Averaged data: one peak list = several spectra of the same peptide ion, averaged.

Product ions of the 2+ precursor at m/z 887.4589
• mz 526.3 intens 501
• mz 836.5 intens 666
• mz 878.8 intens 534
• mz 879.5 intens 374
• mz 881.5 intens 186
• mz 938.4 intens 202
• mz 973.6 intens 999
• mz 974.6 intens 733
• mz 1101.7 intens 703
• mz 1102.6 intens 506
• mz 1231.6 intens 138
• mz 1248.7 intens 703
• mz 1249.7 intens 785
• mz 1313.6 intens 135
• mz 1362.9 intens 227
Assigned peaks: y7 (836.5), y8 +H (973.6), y9 +Q (1101.7), y10 +F (1248.7), b5 (526.3), b8 +FQH (938.4), y10-NH3 (1231.6), precursor-H2O++ (878.8), y8 isotope (974.6), y9 isotope (1102.6)
Best match: Q[Gln->pyro-Glu]IGMIFQHFNLLSSR, 90%
Calculated monoisotopic mass: 1772.9032 Da
Matched intensity: 77%

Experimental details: Sample species: Escherichia coli. The fragments were produced by HCD. Fragment masses are of low resolution, good to about 0.5 m/z.